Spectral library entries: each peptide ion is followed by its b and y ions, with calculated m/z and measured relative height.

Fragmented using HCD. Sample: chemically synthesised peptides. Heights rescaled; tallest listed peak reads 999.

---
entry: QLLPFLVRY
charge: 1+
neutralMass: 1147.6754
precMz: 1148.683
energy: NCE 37
mzs: [242.150, 355.234, 437.251, 452.287, 550.335, 599.355, 712.439, 794.456, 907.540, 967.609]
intensities: [999, 819, 120, 110, 90, 220, 90, 400, 80, 440]
assignment: ["b2", "b3", "y3", "b4", "y4", "b5", "b6", "y6", "y7", "b8"]

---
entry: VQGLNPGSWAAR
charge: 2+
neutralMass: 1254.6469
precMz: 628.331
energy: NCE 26
mzs: [175.119, 228.134, 246.156, 285.156, 317.193, 372.693, 398.240, 429.714, 503.272, 512.283, 578.797, 647.326, 744.379, 858.422, 971.506, 1028.527]
intensities: [110, 420, 30, 250, 40, 40, 170, 40, 60, 260, 210, 40, 999, 559, 60, 829]
assignment: ["y1", "b2", "y2", "b3", "y3", "y7^2+", "b4", "y8^2+", "y4", "b5", "y11^2+", "y6", "y7", "y8", "y9", "y10"]

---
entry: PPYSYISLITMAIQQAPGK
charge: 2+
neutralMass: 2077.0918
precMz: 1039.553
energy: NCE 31
mzs: [147.113, 204.134, 301.187, 358.176, 372.224, 445.208, 500.283, 608.271, 628.341, 721.356, 741.425, 808.388, 812.462, 921.472, 943.503, 1034.556, 1044.551, 1135.603, 1157.635, 1266.644, 1270.719, 1337.681, 1357.751, 1450.765, 1470.835]
intensities: [41, 82, 999, 102, 265, 82, 102, 143, 82, 306, 41, 102, 82, 163, 82, 265, 163, 143, 102, 41, 20, 143, 143, 122, 41]
assignment: ["y1", "y2", "y3", "b3", "y4", "b4", "y5", "b5", "y6", "b6", "y7", "b7", "y8", "b8", "y9", "b9", "y10", "b10", "y11", "b11", "y12", "b12", "y13", "b13", "y14"]

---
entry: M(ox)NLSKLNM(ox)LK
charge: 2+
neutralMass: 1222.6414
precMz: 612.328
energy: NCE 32
mzs: [147.113, 260.197, 262.086, 375.170, 381.731, 407.232, 409.215, 425.247, 462.202, 481.789, 482.733, 521.275, 538.810, 590.297, 634.359, 703.381, 762.454, 817.424, 849.486, 962.570, 964.459, 1076.613]
intensities: [390, 190, 999, 659, 30, 110, 50, 60, 90, 90, 90, 350, 160, 90, 440, 120, 220, 70, 759, 290, 60, 70]
assignment: ["y1", "y2", "b2", "b3", "y6^2+", "y3", "b7^2+", "y7^2+", "b4", "y8^2+", "b8^2+", "y4", "y9^2+", "b5", "y5", "b6", "y6", "b7", "y7", "y8", "b8", "y9"]

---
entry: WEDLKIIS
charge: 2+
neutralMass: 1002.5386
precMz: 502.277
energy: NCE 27
mzs: [106.050, 219.134, 316.129, 431.156, 573.397, 672.335, 688.424, 785.419, 817.467, 898.503]
intensities: [390, 390, 450, 180, 200, 290, 999, 849, 679, 320]
assignment: ["y1", "y2", "b2", "b3", "y5", "b5", "y6", "b6", "y7", "b7"]

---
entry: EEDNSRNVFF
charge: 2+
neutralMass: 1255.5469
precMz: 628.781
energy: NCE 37
mzs: [166.086, 259.092, 313.155, 526.266, 682.367, 731.295, 769.399, 845.338, 883.442, 944.407, 998.469, 1091.475, 1127.512]
intensities: [670, 110, 414, 49, 73, 171, 158, 999, 280, 426, 500, 110, 49]
assignment: ["y1", "b2", "y2", "y4", "y5", "b6", "y6", "b7", "y7", "b8", "y8", "b9", "y9"]

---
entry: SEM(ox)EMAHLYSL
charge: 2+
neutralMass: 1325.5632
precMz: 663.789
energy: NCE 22
mzs: [132.102, 217.082, 219.134, 364.117, 382.197, 473.194, 493.160, 495.281, 554.726, 555.752, 598.242, 632.340, 695.237, 703.377, 832.296, 834.418, 945.380, 963.460, 1108.444, 1110.496, 1195.476]
intensities: [210, 310, 999, 130, 130, 100, 150, 50, 200, 460, 480, 80, 70, 110, 110, 190, 340, 260, 999, 320, 150]
assignment: ["y1", "b2", "y2", "b3", "y3", "b8^2+", "b4", "y4", "b9^2+", "y9^2+", "b10^2+", "y5", "b6", "y6", "b7", "y7", "b8", "y8", "b9", "y9", "b10"]

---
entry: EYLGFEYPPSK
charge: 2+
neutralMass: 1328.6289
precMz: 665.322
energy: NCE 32
mzs: [147.113, 234.145, 293.113, 331.198, 406.197, 428.250, 434.216, 519.269, 591.314, 610.287, 720.356, 867.425, 924.446, 1037.530]
intensities: [90, 30, 290, 180, 10, 999, 10, 20, 260, 20, 150, 150, 509, 190]
assignment: ["y1", "y2", "b2", "y3", "b3", "y4", "y7^2+", "y9^2+", "y5", "b5", "y6", "y7", "y8", "y9"]